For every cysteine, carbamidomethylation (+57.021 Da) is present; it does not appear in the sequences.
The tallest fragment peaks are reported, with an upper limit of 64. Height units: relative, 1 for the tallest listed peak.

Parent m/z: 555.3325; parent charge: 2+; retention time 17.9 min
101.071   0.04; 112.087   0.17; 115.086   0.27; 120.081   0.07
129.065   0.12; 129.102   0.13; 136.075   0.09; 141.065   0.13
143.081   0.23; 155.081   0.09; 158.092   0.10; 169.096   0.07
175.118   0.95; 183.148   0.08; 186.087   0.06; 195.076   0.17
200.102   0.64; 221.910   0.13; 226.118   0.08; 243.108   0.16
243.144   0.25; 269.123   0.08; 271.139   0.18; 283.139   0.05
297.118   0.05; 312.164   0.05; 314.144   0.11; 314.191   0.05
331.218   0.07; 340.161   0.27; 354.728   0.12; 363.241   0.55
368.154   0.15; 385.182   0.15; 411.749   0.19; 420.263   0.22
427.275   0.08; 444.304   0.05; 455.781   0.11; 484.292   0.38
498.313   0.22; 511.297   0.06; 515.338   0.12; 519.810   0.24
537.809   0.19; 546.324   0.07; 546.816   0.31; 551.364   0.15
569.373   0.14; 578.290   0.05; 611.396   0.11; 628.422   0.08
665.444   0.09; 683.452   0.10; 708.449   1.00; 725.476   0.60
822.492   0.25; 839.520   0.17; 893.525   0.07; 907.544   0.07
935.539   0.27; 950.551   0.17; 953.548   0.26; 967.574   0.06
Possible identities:
1. AAGANPIAIRR: very strong, 99%
Mods: none
Formula: C47H84N18O13
Explained intensity: 83%
Bonds covered: 10 of 10
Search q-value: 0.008
Neutral mass: 1108.650 Da
Peptide ends: one end was not made by the enzyme
Order taken from the database: none
Peak identities:
m/z 175.12: y1
m/z 331.22: y2
m/z 444.30: y3
m/z 515.34: y4
m/z 628.42: y5
m/z 725.48: y6
m/z 363.24: y6^2
m/z 839.52: y7
m/z 420.26: y7^2
m/z 455.78: y8^2
m/z 967.57: y9
m/z 484.29: y9^2
m/z 519.81: y10^2
m/z 143.08: b2
m/z 200.10: b3
m/z 271.14: b4
m/z 385.18: b5
m/z 935.54: b10
m/z 158.09: y1-NH3
m/z 314.19: y2-NH3
m/z 427.28: y3-NH3
m/z 498.31: y4-NH3
m/z 611.40: y5-NH3
m/z 708.45: y6-NH3
m/z 354.73: y6-NH3^2
m/z 822.49: y7-NH3
m/z 411.75: y7-NH3^2
m/z 893.53: y8-NH3
m/z 950.55: y9-NH3
m/z 511.30: y10-NH3^2
m/z 368.15: b5-NH3
m/z 578.29: b7-NH3
m/z 115.09: a2
m/z 243.14: a4
m/z 907.54: a10
m/z 546.32: precursor-H2O^2
m/z 546.82: precursor-NH3^2
m/z 101.07: int AG-CO
m/z 129.07: int AG
m/z 186.09: int AN
m/z 243.11: int GAN
m/z 283.14: int ANP
m/z 314.14: int AGAN
m/z 340.16: int GANP
m/z 551.36: int PIAIR
m/z 112.09: Imm-R-NH3

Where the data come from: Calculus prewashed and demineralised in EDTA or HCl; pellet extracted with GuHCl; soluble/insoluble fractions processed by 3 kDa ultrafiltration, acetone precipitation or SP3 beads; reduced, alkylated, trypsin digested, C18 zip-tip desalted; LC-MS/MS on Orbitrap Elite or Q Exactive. The sample: organism: Homo sapiens; material: ancient dental calculus; protein fraction: insoluble (GuHCl). The sample was digested using trypsin.